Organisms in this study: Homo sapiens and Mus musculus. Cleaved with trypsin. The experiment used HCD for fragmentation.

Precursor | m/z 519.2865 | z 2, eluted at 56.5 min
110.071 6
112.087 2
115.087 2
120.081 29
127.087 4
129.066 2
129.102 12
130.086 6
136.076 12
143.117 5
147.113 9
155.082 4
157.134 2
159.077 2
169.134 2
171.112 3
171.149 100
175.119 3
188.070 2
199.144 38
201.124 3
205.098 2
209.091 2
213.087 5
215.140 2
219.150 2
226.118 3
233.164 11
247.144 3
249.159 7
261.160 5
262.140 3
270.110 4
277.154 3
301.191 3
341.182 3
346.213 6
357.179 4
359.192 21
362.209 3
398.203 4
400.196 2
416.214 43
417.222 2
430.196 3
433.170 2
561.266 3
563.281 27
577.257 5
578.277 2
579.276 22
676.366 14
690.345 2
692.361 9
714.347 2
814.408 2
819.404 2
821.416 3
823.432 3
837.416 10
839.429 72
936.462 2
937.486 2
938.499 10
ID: unassigned